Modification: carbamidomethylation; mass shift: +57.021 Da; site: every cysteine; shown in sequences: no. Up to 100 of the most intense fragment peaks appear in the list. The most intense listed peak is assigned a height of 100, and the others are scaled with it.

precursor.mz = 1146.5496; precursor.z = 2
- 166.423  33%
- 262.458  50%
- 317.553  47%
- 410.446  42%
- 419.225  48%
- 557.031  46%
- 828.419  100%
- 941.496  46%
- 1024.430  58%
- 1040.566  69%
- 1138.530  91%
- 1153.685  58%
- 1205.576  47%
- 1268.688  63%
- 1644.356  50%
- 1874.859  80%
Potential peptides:
- RISAEGVDIVLDCLCGDNTGK [good]
Elemental formula: C93H158N28O35S2 | Precursor mass error: -1.7 ppm | Share of listed intensity explained: 41% | Cleavages seen: 5 of 20 | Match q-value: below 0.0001 | Source protein: Synaptic vesicle membrane protein VAT-1 homolog-like (VAT1L, Q9HCJ6) | Location: 241-261 | Organism: Homo sapiens | Order not fixed by the main ion series: R1-D8, L11-D12, C13-D17, N18-K21
Interpreted peaks: y4 419.225; b8 828.419; b9 941.496; y9 1024.430; b10 1040.566; b12 1268.688

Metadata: Sample origin: Homo sapiens. Conditions of this sample: material: retinal pigment epithelium, organelle-enriched fraction; clinical group: no AMD (Minnesota Grading System stage 1). The proteins had been digested by trypsin. Data were collected on Orbitrap Fusion Lumos.